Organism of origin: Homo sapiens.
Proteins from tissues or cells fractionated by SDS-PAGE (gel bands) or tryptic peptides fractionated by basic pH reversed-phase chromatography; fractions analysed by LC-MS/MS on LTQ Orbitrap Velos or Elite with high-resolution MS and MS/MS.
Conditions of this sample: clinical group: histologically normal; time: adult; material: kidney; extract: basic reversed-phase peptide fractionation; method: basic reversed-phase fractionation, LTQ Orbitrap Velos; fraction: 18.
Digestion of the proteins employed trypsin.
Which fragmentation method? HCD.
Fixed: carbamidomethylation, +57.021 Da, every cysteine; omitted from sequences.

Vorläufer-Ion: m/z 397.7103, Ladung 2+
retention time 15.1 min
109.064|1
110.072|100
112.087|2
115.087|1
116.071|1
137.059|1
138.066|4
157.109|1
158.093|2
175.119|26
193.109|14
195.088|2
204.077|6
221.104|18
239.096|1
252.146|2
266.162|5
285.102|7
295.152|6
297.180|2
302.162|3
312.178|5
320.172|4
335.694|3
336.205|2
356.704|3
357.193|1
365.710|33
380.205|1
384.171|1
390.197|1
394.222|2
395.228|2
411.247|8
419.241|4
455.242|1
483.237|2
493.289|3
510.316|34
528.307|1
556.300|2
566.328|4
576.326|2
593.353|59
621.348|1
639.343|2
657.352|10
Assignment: HM(+15.99)VVHR (near certain)
Precursor mass error: +5.4 ppm | Share of listed intensity explained: 84% | Bonds covered: 5 of 5 | Neutral mass: 793.406 Da | Order taken from the database: none
Peak annotations: 110.072 -> immonium H | 593.353 -> y5-CH4SO | 510.316 -> y4 | 365.710 -> precursor-CH4SO 2+ | 175.119 -> y1 | 221.104 -> b2-CH4SO | 657.352 -> y5 | 411.247 -> y3 | 285.102 -> b2 | 295.152 -> y2-NH3 | 312.178 -> y2 | 419.241 -> b4-CH4SO | 320.172 -> b3-CH4SO | 493.289 -> y4-NH3 | 112.087 -> immonium R-NH3 | 483.237 -> b4 | 158.093 -> y1-NH3 | 556.300 -> b5-CH4SO | 394.222 -> y3-NH3 | 336.205 -> internal VVH | 157.109 -> y1-H2O | 384.171 -> b3 | 455.242 -> a4